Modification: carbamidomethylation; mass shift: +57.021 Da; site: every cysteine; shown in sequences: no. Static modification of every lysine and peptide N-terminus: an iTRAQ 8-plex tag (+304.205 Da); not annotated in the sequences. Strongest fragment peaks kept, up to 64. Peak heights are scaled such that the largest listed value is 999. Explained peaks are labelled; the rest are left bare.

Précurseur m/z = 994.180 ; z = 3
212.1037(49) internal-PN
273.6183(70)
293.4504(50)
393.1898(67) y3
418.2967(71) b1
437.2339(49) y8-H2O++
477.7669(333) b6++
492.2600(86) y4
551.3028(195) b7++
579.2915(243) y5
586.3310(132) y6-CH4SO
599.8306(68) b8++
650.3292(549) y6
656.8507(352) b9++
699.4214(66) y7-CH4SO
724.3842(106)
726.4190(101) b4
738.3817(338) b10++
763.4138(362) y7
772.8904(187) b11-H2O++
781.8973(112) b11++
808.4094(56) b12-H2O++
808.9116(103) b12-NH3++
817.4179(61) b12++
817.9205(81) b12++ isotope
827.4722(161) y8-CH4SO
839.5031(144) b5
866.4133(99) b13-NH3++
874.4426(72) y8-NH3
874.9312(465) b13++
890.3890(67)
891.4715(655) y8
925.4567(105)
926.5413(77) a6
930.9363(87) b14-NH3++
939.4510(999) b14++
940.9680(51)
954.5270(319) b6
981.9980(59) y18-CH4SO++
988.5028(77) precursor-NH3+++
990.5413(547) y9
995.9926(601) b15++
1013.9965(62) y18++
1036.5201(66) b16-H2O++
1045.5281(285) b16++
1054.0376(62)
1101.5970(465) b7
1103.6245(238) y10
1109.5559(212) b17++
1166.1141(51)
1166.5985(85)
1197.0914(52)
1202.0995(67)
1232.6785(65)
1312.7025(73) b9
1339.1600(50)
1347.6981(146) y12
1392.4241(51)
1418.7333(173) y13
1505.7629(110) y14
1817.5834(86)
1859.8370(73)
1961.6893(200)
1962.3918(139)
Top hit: IGNHIDFPNYSADELVQIASVM[Oxidation]AR
Reliability: 99%
Modified residues: oxidation on M22 | Calculated monoisotopic mass: 2979.5067 Da | Neutral mass: 2979.518 Da | Stretches of unproven order: G2-H4, M22-R24

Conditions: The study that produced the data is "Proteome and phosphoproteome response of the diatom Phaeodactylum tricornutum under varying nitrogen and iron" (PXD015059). The origin of the sample is Phaeodactylum tricornutum. The mass spectrometer was LTQ Orbitrap Velos.